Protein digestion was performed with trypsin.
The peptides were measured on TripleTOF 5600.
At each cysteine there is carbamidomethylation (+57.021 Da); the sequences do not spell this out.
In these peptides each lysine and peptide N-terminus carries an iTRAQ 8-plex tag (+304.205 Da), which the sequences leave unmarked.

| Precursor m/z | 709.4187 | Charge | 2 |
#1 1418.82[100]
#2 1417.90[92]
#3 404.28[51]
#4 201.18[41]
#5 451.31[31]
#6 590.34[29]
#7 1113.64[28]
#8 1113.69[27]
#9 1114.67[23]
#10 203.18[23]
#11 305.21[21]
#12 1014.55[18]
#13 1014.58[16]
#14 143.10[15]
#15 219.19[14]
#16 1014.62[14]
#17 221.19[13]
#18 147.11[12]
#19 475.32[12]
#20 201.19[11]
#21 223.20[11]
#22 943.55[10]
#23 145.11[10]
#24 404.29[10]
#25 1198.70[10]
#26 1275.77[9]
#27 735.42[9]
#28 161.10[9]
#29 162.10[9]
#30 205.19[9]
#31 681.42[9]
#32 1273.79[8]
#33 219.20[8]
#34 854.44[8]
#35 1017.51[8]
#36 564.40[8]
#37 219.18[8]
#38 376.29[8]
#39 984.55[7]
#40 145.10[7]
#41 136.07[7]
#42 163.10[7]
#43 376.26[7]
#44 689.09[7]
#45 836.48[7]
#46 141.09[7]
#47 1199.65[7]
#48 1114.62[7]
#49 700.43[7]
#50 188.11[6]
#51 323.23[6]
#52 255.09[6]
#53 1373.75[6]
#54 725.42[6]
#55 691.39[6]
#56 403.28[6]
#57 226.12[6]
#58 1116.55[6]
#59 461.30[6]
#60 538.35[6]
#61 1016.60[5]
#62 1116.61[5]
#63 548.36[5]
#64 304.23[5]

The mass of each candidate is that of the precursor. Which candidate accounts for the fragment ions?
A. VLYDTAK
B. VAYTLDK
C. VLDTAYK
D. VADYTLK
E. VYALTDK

D, VADYTLK. Count of matched b and y ions: 3 for A, 5 for B, 3 for C, 8 for D and 3 for E.

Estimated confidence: near certain, 98%
Peak identities: 376.29 -> a1 | 404.28 -> b1 | 451.31 -> y1 | 475.32 -> b2 | 564.40 -> y2 | 590.34 -> b3 | 700.43 -> precursor-H2O^2+ | 854.44 -> b5 | 943.55 -> y5 | 1014.58 -> y6